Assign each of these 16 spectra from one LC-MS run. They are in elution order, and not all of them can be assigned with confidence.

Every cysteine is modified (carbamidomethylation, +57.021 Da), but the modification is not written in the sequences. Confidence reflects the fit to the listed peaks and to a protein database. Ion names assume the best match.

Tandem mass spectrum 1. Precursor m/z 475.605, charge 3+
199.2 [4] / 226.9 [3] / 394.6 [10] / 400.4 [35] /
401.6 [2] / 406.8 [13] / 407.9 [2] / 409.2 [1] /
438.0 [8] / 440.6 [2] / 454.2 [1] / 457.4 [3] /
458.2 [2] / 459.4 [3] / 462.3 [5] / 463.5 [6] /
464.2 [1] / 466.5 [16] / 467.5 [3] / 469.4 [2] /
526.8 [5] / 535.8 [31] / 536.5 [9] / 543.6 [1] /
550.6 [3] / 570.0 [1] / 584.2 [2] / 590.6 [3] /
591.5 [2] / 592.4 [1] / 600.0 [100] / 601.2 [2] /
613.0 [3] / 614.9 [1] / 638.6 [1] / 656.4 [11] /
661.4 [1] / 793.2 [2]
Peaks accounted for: 600.0 = y9^2, 400.4 = y9^3, 535.8 = y8^2, 406.8 = y6^2, 656.4 = y10^2, 394.6 = y9-17^3 or y9-18^3, 438.0 = y10^3, 226.9 = b2, 613.0 = b5
Sequence: LIKEEPQQQRR
Conf.: 98%
Formula: C60H105N21O19

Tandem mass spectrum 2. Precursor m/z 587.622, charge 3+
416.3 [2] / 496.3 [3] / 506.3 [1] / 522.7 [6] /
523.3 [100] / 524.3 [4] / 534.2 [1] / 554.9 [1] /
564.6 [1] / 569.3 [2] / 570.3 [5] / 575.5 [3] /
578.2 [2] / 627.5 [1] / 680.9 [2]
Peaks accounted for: 522.7 = y8^2
Sequence: ETVASQTEQQEQARR
Conf.: 60%

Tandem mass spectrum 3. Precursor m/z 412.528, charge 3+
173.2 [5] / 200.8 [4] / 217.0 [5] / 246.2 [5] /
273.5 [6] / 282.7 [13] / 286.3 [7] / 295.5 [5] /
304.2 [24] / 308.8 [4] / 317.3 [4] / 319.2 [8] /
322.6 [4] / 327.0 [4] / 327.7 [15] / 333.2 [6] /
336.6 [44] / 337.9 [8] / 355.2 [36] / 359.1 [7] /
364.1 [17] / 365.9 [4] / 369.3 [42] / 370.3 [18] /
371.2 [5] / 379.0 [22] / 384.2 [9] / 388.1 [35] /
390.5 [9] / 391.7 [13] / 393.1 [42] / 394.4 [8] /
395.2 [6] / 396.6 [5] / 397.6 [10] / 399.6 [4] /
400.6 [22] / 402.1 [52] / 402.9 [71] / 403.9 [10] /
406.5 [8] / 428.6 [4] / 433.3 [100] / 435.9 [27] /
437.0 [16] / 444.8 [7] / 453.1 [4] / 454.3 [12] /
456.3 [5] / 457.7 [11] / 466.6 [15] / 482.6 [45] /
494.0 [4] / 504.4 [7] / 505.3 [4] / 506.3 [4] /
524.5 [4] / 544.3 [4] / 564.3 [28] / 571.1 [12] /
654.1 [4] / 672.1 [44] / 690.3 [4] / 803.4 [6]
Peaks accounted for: 433.3 = y3, 402.1 = b7^2, 336.6 = b6^2, 564.3 = y4, 304.2 = y2, 466.6 = b8^2, 327.7 = b6-18^2, 282.7 = y4^2, 457.7 = b8-18^2, 390.5 = y6^2, 333.2 = y5^2, 803.4 = b7, 456.3 = b4
Sequence: LRGEDTMEER
Conf.: 99%
Formula: C48H82N16O20S

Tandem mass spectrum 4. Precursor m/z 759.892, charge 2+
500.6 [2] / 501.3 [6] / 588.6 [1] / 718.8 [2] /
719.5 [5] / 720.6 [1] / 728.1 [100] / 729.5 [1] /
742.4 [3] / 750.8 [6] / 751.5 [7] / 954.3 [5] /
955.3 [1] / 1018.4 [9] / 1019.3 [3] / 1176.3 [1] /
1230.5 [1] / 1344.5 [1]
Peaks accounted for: 1018.4 = b8, 750.8 = parent-18^2, 1344.5 = b11, 1230.5 = b10
Sequence: LTREQQM[Oxidation]DVINR
Conf.: 90%
Formula: C61H107N21O22S

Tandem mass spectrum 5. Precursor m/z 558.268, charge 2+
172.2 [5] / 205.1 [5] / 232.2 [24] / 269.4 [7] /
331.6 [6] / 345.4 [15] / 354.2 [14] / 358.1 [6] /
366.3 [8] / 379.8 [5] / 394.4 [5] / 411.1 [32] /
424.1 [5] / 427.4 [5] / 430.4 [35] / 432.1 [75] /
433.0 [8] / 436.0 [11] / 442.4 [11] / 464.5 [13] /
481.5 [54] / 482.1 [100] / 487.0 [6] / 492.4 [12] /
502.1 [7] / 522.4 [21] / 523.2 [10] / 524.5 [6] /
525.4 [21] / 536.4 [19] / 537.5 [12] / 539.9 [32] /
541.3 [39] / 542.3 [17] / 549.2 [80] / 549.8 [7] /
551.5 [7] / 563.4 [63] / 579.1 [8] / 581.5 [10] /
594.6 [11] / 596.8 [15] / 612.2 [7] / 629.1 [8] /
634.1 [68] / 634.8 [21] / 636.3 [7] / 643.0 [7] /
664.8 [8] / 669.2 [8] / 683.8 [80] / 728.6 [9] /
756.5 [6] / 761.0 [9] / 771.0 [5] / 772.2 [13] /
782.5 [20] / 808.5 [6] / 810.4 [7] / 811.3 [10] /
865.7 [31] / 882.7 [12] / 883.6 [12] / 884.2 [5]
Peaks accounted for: 482.1 = b5, 549.2 = parent-18^2, 432.1 = y4, 634.1 = y6, 563.4 = y5, 411.1 = b4, 232.2 = y2, 345.4 = y3, 354.2 = b3, 433.0 = y4 isotope, 884.2 = b9
Sequence: [Gln->pyro-Glu]-QQNGAAMSLGR
Conf.: 99%
Formula: C44H74N16O16S

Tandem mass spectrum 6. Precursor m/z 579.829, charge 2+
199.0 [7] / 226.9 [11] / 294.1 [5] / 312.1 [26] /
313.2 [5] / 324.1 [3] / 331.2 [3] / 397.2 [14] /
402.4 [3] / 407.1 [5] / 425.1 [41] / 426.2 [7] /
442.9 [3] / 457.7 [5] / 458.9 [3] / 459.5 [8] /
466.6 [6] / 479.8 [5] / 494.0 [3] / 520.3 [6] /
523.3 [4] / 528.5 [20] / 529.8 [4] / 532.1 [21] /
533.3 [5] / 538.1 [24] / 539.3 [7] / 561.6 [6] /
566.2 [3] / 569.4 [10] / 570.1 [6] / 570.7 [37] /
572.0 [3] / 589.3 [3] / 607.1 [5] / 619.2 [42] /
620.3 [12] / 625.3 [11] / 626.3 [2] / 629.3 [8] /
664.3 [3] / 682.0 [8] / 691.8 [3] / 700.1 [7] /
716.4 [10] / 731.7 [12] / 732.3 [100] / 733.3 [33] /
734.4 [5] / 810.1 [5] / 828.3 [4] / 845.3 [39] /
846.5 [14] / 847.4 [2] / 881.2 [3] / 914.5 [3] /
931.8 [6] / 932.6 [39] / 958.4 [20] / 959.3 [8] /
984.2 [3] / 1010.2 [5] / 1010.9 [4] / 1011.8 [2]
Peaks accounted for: 425.1 = b4-18, 932.6 = y10, 845.3 = y9, 570.7 = parent-18^2, 846.5 = y9 isotope, 226.9 = b2, 569.4 = b6-18, 716.4 = y8, 629.3 = y7, 426.2 = b4-18 isotope, 199.0 = a2, 331.2 = y3, 914.5 = y10-18, 402.4 = y4
Sequence: ILSESGIGAGVR
Conf.: 99%
Formula: C49H87N15O17

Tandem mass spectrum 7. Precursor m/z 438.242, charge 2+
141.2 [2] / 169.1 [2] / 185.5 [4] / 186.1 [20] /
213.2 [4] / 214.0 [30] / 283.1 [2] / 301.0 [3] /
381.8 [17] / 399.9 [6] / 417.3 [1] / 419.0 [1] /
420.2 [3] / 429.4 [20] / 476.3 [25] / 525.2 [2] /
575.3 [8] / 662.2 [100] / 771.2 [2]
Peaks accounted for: 662.2 = y6, 214.0 = b2, 476.3 = y4, 186.1 = a2, 429.4 = parent-18^2, 575.3 = y5, 399.9 = b4, 301.0 = b3, 283.1 = b3-18
Sequence: NVSVPGFR
Conf.: 90%
Formula: C39H62N12O11

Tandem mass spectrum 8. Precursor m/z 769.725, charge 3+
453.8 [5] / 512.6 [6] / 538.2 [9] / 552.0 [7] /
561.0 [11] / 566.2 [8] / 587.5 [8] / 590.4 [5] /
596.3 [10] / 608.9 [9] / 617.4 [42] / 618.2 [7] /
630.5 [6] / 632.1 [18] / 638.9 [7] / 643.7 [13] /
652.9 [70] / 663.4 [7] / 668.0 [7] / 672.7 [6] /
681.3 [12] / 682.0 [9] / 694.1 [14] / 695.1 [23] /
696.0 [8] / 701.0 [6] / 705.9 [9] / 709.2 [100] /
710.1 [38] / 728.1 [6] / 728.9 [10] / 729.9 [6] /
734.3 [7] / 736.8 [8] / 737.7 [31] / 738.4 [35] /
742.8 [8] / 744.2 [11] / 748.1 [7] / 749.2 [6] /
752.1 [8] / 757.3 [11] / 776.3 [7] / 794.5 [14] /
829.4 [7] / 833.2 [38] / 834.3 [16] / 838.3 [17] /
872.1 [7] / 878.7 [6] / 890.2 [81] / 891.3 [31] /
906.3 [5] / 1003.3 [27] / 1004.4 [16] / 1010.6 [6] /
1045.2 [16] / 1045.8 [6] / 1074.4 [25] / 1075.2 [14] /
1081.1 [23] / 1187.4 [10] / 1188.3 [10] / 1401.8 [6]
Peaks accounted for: 709.2 = b12^2, 890.2 = y10, 652.9 = b11^2, 617.4 = b10^2, 833.2 = y9, 738.4 = b13^2, 891.3 = y10 isotope, 1003.3 = y11, 1074.4 = y12, 1081.1 = b21^2, 632.1 = y6, 838.3 = b16^2, 1045.2 = b20^2, 1004.4 = y11 isotope, 834.3 = y9 isotope, 1075.2 = y12 isotope, 694.1 = b5, 643.7 = b11-18^2, 757.3 = b14-18^2, 1187.4 = y13, 728.9 = b13-18^2, 538.2 = y12^2 or a4, 566.2 = b4, 829.4 = b16-18^2, 776.3 = y8, 906.3 = b7
Sequence: M[Oxidation]RDFKPDTIIAIGGGSPMDAAK
Conf.: 99%
Formula: C99H163N27O32S2

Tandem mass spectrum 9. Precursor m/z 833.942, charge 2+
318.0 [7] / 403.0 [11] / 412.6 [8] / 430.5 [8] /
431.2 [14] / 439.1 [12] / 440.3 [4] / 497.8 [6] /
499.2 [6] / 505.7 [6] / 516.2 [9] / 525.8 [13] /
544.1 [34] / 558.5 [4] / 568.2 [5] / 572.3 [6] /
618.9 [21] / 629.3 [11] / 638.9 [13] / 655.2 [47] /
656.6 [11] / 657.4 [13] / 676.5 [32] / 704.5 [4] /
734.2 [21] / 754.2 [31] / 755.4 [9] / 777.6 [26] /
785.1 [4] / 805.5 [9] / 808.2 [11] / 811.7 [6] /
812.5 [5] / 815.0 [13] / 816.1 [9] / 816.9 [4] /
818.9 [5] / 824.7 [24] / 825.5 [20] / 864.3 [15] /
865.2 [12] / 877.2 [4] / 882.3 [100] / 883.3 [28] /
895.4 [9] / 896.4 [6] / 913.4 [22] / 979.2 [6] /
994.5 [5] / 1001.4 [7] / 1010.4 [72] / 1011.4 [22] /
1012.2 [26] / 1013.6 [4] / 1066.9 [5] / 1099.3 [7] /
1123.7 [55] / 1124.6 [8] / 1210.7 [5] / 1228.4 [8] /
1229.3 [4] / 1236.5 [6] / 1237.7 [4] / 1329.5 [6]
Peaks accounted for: 882.3 = y7, 1010.4 = y8, 1123.7 = y9, 655.2 = y5, 544.1 = b5, 676.5 = y11^2, 754.2 = y6, 883.3 = y7 isotope, 777.6 = y13^2, 824.7 = parent-18^2, 1011.4 = y8 isotope, 913.4 = b8, 618.9 = y10^2, 734.2 = y12^2, 864.3 = y7-18, 431.2 = b4, 657.4 = b6, 439.1 = y3, 629.3 = a6, 516.2 = a5, 755.4 = y6 isotope, 895.4 = b8-18, 1228.4 = b11, 1124.6 = y9 isotope, 505.7 = y8^2, 1236.5 = y10, 1329.5 = b12, 994.5 = b9-18, 568.2 = y4, 440.3 = y3 isotope, 1229.3 = b11 isotope
Sequence: ISDDILKQVSETYR
Conf.: 99%
Formula: C72H119N19O26

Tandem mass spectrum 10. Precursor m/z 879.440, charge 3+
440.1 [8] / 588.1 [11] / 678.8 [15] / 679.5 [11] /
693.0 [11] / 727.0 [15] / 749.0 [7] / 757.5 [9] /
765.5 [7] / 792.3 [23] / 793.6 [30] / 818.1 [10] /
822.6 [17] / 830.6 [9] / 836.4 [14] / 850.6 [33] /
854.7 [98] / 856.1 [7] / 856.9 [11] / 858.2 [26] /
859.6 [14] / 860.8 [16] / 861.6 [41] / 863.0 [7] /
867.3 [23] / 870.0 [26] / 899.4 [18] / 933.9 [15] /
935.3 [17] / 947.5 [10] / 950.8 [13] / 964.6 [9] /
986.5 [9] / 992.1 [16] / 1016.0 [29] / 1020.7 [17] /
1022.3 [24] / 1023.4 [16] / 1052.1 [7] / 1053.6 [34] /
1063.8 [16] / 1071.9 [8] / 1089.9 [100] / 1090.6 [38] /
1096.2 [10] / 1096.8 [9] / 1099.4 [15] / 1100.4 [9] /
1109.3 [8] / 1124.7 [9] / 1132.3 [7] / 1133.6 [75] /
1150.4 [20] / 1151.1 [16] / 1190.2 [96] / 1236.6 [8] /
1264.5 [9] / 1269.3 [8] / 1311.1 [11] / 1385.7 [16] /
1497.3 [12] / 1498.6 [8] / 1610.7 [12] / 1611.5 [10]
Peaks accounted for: 1089.9 = y19^2, 1190.2 = y21^2, 1133.6 = y20^2, 793.6 = y21^3, 935.3 = y16^2, 992.1 = y17^2, 933.9 = b17-18^2, 1124.7 = y20-18^2, 1236.6 = b22-18^2, 1109.3 = b20^2
Sequence: EKLSPVLAMMKSDSTEHGFQLCK
Conf.: 90%
Formula: C113H186N30O36S3

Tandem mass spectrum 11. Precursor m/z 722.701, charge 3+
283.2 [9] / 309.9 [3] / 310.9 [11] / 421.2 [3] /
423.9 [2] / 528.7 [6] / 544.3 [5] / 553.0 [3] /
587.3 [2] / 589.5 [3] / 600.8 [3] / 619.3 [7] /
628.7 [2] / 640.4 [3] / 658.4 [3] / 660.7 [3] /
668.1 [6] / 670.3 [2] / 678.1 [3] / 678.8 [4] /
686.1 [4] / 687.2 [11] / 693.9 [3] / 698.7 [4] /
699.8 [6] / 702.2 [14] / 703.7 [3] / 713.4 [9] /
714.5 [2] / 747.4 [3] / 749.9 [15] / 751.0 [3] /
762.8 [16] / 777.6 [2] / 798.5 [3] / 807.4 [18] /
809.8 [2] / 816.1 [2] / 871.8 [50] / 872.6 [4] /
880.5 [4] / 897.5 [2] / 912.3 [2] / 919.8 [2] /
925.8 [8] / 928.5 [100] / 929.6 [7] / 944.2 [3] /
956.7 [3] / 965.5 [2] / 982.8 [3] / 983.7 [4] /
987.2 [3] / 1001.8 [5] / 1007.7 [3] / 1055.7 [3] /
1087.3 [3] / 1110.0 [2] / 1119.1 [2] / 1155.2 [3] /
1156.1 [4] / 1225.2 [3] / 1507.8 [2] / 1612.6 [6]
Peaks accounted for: 928.5 = y17^2, 871.8 = y16^2, 807.4 = y15^2, 749.9 = y14^2, 310.9 = b2, 283.2 = a2, 668.1 = b5, 553.0 = b4
Sequence: YFLEDGSWIAIRPSGTEPK
Conf.: 99%
Formula: C100H148N24O30

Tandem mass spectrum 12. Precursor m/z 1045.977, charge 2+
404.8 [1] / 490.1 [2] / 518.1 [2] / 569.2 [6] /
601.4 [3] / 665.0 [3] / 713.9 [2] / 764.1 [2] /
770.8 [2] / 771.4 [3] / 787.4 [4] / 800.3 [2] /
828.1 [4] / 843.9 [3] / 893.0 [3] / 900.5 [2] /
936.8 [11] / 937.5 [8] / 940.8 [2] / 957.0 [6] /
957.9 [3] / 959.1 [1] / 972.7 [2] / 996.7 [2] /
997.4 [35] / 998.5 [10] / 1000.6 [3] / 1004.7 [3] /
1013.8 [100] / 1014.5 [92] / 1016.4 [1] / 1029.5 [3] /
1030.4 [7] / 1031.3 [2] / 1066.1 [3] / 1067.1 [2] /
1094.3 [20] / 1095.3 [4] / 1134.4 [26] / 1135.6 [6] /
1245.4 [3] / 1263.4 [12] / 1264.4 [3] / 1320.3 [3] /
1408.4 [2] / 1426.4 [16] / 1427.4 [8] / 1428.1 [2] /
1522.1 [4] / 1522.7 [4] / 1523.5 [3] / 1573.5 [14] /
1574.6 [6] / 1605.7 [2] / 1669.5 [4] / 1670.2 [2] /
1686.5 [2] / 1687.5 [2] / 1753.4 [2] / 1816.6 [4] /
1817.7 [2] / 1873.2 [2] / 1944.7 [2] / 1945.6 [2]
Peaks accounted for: 997.4 = y9, 1134.4 = y10, 1094.3 = b8, 1426.4 = y12, 1573.5 = y13, 1263.4 = y11, 936.8 = y15^2, 998.5 = y9 isotope, 1427.4 = y12 isotope, 1135.6 = y10 isotope, 1574.6 = y13 isotope, 569.2 = y5, 957.0 = b7, 1816.6 = b14, 1669.5 = b13, 828.1 = b6, 787.4 = y13^2, 1095.3 = b8 isotope, 843.9 = y14^2, 771.4 = y7, 1264.4 = y11 isotope, 1245.4 = y11-18, 957.9 = b7 isotope, 665.0 = b5, 1320.3 = b10, 972.7 = b16^2, 1817.7 = b14 isotope, 1408.4 = y12-18, 1945.6 = b16 isotope, 1944.7 = b16
Sequence: AM[Oxidation]WLFYEHPESDFFGAK
Conf.: 99%
Formula: C100H131N21O27S

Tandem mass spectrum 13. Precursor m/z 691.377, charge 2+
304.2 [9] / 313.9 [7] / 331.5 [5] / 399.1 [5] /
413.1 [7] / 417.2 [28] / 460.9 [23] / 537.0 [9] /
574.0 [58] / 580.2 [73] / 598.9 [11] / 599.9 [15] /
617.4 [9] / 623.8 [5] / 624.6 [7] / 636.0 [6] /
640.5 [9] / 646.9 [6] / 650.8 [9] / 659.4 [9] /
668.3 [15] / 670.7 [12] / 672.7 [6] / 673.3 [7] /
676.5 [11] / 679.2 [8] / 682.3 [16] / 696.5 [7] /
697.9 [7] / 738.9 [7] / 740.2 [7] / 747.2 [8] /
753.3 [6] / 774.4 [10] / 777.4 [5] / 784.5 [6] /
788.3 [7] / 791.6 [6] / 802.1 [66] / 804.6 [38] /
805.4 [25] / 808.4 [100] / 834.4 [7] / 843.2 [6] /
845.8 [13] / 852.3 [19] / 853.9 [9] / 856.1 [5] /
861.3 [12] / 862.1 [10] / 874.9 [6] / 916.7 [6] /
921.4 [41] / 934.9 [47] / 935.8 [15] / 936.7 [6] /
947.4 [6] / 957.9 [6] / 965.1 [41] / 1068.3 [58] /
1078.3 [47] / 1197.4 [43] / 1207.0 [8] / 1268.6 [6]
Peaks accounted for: 808.4 = y6, 580.2 = y4, 802.1 = b7, 574.0 = b5, 1068.3 = y8, 1078.3 = b9, 1197.4 = y9, 965.1 = b8, 921.4 = y7, 417.2 = y3, 460.9 = b4, 682.3 = parent-18^2, 304.2 = y2, 313.9 = b3, 1268.6 = y10, 947.4 = b8-18, 399.1 = y3-18
Sequence: IAEFLDIYIER
Conf.: 99%
Formula: C65H100N14O19

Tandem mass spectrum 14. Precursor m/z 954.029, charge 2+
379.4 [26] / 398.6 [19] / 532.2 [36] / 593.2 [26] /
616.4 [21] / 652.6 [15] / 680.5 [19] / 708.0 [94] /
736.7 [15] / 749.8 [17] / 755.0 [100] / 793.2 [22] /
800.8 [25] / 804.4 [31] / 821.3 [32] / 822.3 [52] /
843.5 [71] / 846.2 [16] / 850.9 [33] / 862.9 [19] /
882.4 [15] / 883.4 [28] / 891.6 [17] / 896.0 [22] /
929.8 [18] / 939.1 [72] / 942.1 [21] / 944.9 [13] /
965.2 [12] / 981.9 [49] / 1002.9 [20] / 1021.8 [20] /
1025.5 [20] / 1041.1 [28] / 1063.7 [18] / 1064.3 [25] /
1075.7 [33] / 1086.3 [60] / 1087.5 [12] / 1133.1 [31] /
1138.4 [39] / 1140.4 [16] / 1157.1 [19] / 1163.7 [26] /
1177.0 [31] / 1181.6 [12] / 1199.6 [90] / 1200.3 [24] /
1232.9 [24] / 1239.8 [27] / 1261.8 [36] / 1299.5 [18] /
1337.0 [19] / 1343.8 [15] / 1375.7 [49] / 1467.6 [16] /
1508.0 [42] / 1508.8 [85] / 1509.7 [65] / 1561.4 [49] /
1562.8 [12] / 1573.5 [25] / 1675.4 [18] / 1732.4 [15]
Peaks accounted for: 755.0 = y13^2, 1199.6 = y10, 1508.8 = y13, 843.5 = y7, 1509.7 = y13 isotope, 1086.3 = y9, 1375.7 = b13, 532.2 = y4, 821.3 = b8, 804.4 = y14^2, 1064.3 = b10, 944.9 = parent-18^2
Sequence: AVEVPLVIENPTLWNGR
Conf.: 99%
Formula: C87H139N23O25

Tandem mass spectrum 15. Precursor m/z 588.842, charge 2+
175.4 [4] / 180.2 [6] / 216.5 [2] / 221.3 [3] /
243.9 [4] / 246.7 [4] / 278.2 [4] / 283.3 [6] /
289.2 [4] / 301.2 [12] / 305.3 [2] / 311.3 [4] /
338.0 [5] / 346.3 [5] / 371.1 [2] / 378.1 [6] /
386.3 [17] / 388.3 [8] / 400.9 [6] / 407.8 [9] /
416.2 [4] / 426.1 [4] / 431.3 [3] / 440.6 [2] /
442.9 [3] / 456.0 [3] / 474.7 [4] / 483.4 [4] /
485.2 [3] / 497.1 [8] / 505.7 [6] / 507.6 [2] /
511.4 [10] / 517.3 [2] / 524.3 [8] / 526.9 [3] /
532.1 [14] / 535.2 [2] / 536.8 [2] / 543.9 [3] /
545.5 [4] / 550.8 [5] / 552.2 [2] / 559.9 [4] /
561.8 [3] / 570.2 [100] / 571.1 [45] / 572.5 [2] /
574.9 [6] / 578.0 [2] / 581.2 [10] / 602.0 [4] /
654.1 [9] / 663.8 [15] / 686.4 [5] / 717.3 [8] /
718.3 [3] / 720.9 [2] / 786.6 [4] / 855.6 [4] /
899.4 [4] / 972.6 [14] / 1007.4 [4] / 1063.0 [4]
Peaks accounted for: 532.1 = y9^2, 346.3 = y3, 278.2 = b2, 786.6 = y7, 572.5 = y5
Sequence: NYITLILNGR
Conf.: 90%
Formula: C53H89N15O15

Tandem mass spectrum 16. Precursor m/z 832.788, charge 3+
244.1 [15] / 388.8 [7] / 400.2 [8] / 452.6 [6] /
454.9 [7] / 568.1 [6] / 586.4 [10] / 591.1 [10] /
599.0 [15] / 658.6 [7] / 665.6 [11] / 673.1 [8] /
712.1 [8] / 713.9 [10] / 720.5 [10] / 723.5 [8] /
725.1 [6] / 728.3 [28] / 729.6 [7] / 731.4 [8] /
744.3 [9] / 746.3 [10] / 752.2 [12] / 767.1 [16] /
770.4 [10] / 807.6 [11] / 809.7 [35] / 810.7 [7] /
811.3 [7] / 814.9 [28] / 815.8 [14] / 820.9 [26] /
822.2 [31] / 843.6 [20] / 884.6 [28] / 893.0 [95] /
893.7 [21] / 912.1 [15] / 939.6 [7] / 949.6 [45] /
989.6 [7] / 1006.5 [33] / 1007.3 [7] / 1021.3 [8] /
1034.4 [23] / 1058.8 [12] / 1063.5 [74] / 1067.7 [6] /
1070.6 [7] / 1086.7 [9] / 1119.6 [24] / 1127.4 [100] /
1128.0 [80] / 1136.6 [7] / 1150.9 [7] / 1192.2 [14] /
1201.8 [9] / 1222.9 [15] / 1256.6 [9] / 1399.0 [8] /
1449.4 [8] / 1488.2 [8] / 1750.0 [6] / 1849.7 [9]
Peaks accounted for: 1127.4 = y19^2, 893.0 = y15^2, 1063.5 = y18^2, 949.6 = y16^2, 1006.5 = y17^2, 728.3 = y6, 843.6 = y14^2, 1192.2 = y20^2, 752.2 = y19^3, 713.9 = y12^2, 400.2 = y10^3, 811.3 = b7
Sequence: IEQDLLVMEEVVEKIPQLNEK
Conf.: 99%
Formula: C110H186N26O37S

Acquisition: Sampled organism(s): Trichococcus patagoniensis. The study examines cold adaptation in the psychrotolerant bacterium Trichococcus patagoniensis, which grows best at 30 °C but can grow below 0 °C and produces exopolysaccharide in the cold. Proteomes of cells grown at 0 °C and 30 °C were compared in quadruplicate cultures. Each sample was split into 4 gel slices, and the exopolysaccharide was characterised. The proteins were cleaved with trypsin. Note that the data were acquired on LTQ Orbitrap with CID fragmentation. The fragment scans are low resolution (about ±0.5 m/z).